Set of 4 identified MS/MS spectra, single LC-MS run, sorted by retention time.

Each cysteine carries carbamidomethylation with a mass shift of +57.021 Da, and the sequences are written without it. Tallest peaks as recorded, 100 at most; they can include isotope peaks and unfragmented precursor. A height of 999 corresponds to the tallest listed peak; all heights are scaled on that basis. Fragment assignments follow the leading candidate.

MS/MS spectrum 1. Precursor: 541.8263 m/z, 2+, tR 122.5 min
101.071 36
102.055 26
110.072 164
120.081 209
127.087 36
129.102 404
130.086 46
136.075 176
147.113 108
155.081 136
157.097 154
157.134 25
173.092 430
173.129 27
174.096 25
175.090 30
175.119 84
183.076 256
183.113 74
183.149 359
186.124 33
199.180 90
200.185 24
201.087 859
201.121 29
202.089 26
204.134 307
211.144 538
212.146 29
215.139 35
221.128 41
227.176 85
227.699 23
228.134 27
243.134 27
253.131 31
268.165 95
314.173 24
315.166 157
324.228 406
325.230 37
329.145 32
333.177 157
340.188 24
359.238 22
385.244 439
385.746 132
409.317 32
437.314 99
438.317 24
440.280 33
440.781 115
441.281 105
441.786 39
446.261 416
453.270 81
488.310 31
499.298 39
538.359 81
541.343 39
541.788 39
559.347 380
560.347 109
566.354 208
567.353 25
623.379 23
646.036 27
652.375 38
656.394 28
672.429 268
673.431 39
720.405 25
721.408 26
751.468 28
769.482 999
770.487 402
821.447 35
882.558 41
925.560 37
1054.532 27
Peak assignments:
147.113	y1
204.134	y2
333.177	y3
446.261	y4
559.347	y5
672.429	y6
769.482	y7
385.244	y7++
882.558	y8
201.087	b2
314.173	b3
129.102	y1-H2O
130.086	y1-NH3
186.124	y2-H2O
315.166	y3-H2O
751.468	y7-H2O
183.076	b2-H2O
102.055	a1
173.092	a2
183.149	int. IP-CO
199.180	int. LI-CO
211.144	int. IP
215.139	int. LE-CO
227.176	int. LI
243.134	int. LE
324.228	int. IPL
437.314	int. IPLI
566.354	int. PLILE
623.379	int. PLILEG
174.096	a2 isotope
200.185	int. LI-CO isotope
202.089	b2 isotope
212.146	int. IP isotope
325.230	int. IPL isotope
385.746	y7++ isotope
438.317	int. IPLI isotope
560.347	y5 isotope
567.353	int. PLILE isotope
673.431	y6 isotope
770.487	y7 isotope
Peptide matches:
#1 EAIPLILEGK: 99%
Monoisotopic mass: 1081.6383 Da
Intensity explained: 78%
Bonds covered: 8 of 9
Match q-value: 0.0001
Observed mass: 1081.638 Da
Residues whose order the peaks leave open: E1-A2

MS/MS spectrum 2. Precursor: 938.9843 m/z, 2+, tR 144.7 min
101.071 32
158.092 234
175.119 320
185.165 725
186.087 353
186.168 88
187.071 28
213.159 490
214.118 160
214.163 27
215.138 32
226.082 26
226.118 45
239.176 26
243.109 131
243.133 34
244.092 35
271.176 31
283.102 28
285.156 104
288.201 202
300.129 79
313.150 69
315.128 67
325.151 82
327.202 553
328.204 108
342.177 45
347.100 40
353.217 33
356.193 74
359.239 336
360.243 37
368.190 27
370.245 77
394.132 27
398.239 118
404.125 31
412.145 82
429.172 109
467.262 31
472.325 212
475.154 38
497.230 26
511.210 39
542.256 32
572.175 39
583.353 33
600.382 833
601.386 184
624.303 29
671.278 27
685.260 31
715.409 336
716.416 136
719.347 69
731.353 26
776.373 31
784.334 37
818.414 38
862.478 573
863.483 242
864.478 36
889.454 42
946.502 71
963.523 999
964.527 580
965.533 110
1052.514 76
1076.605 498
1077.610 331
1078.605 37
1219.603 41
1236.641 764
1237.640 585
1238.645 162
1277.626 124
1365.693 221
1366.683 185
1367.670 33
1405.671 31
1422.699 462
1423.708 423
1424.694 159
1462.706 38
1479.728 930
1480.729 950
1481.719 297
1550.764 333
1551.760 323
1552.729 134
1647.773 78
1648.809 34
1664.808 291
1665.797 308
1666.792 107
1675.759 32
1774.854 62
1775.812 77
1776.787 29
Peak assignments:
175.119	y1
288.201	y2
359.239	y3
472.325	y4
600.382	y5
715.409	y6
862.478	y7
963.523	y8
1076.605	y9
1236.641	y10
1365.693	y11
1422.699	y12
1479.728	y13
1550.764	y14
1664.808	y15
213.159	b2
327.202	b3
398.239	b4
158.092	y1-NH3
271.176	y2-NH3
583.353	y5-NH3
946.502	y8-NH3
1219.603	y10-NH3
1405.671	y12-NH3
1462.706	y13-NH3
731.353	y13-H2O++
1647.773	y15-NH3
624.303	b7-NH3
784.334	b8-NH3
185.165	a2
370.245	a4
186.087	int. NA
187.071	int. GE
214.118	int. VN
215.138	int. LT
243.109	int. NAG
244.092	int. DQ
285.156	int. VNA
300.129	int. NAGG
315.128	int. AGGE
342.177	int. VNAG
347.100	int. GEC
404.125	int. GGEC
101.071	Imm-Q
186.168	a2 isotope
214.163	b2 isotope
328.204	b3 isotope
360.243	y3 isotope
601.386	y5 isotope
716.416	y6 isotope
863.483	y7 isotope
964.527	y8 isotope
965.533	y8 2nd isotope
1077.610	y9 isotope
1078.605	y9 2nd isotope
1237.640	y10 isotope
1238.645	y10 2nd isotope
1423.708	y12 isotope
1480.729	y13 isotope
1551.760	y14 isotope
1665.797	y15 isotope
1666.792	y15 2nd isotope
Peptide matches:
#1 IVNAGGECLTFDQLALR: 99%
Monoisotopic mass: 1875.9513 Da
Intensity explained: 87%
Bonds covered: 15 of 16
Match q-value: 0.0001
Observed mass: 1875.954 Da
Residues whose order the peaks leave open: I1-V2

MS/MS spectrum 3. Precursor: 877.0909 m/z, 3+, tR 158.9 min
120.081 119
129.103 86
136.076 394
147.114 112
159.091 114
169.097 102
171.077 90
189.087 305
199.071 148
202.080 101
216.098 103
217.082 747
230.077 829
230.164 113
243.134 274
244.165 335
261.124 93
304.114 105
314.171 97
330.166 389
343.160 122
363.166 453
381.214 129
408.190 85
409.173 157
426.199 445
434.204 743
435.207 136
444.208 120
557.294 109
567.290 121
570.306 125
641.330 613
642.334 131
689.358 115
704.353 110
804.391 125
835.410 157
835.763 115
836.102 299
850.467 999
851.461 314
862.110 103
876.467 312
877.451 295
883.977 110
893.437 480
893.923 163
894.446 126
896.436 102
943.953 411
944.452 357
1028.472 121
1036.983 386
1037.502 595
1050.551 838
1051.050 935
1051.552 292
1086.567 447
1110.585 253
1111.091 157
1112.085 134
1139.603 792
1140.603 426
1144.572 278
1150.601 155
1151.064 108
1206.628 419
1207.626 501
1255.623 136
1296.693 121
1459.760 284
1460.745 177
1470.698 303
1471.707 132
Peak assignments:
147.114	y1
244.165	y2
1139.603	y10
570.306	y10++
1470.698	y13
893.437	y16++
943.953	y17++
1036.983	y18++
230.077	b2
343.160	b3
444.208	b4
557.294	b5
129.103	y1-H2O
426.199	b4-H2O
1028.472	b9-H2O
202.080	a2
304.114	int. TSD
330.166	int. ISE
159.091	Imm-W
944.452	y17++ isotope
1140.603	y10 isotope
1471.707	y13 isotope
Peptide matches:
#1 DNLTLWTSDISEDPAEEIREAPK: 90%
Monoisotopic mass: 2628.2555 Da
Intensity explained: 31%
Bonds covered: 10 of 22
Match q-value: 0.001
Source protein: 14-3-3 protein (SHCRBa_121_P14_F_240, A0A059Q1L8)
Protein positions: 232-254
Observed mass: 2628.251 Da
Residues whose order the peaks leave open: D1-N2, S8-I10, S11-D13, P14-A21

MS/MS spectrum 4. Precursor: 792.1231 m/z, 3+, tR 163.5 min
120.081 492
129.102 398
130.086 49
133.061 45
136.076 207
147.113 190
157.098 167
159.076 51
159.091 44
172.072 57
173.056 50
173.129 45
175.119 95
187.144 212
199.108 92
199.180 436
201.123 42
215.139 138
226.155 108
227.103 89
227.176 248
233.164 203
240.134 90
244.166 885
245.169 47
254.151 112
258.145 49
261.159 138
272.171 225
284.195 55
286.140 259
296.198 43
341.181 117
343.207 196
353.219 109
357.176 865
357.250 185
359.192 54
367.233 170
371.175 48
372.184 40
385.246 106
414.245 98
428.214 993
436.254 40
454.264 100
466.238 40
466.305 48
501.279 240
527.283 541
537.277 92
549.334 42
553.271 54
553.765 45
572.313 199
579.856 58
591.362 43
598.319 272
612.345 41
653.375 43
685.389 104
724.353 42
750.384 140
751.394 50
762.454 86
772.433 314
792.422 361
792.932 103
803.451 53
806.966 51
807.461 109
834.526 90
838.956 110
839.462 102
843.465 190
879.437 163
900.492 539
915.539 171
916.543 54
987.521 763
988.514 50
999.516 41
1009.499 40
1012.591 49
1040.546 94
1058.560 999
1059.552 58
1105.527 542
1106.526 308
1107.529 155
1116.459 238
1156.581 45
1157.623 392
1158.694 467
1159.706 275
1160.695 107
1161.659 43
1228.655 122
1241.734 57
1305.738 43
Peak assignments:
147.113	y1
244.166	y2
357.250	y3
834.526	y7
1158.694	y10
579.856	y10++
1305.738	y11
653.375	y11++
803.451	y15++
838.956	y16++
227.176	b2
284.195	b3
385.246	b4
129.102	y1-H2O
130.086	y1-NH3
226.155	y2-H2O
1241.734	y11-CH4SO
806.966	y16-CH4SO++
367.233	b4-H2O
466.305	b5-H2O
199.180	a2
245.169	y2 isotope
839.462	y16++ isotope
1159.706	y10 isotope
Peptide matches:
#1 LLGTVTIASGGVM[Oxidation]PNIHNLLLPK: 99%
Monoisotopic mass: 2373.3454 Da
Intensity explained: 24%
Bonds covered: 11 of 22
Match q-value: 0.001
Observed mass: 2373.347 Da
Residues whose order the peaks leave open: V5-I7, S9-V12, P14-I16, H17-L20

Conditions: The digesting enzyme was trypsin. Data were collected on Q Exactive.